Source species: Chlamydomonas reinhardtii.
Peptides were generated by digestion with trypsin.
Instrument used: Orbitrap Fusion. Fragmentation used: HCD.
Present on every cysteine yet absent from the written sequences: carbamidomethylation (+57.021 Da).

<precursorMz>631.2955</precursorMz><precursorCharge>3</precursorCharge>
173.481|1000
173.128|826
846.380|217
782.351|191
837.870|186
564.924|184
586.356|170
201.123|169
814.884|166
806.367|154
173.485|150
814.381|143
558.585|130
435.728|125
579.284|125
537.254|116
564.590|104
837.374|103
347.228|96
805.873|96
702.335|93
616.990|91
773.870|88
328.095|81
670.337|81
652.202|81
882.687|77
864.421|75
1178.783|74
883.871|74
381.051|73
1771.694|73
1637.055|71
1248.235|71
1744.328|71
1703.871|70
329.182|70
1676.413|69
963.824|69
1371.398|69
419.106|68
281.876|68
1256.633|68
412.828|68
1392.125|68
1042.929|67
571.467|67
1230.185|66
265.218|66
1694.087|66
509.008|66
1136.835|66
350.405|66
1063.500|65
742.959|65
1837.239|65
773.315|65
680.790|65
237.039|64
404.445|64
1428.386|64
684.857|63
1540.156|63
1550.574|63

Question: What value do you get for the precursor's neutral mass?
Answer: The value is 1890.865 Da, the product of (m/z − 1.00728) and 3.

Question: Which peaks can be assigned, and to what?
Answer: 347.228 y3; 586.356 y6; 435.728 y8(2+); 579.284 y11(2+); 1256.633 y12; 702.335 y13(2+); 782.351 y14(2+); 846.380 y15(2+); 564.590 y15(3+); 201.123 b2; 329.182 b3; 670.337 y13-CH4SO(2+); 814.381 y15-CH4SO(2+); 837.374 y15-H2O(2+); 837.870 y15-NH3(2+); 173.128 a2; 564.924 y15(3+)+i; 814.884 y15-CH4SO(2+)+i

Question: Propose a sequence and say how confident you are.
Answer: TVQCM[+15.9949]VTGEHM[+15.9949]PAASIK (prob. 99%)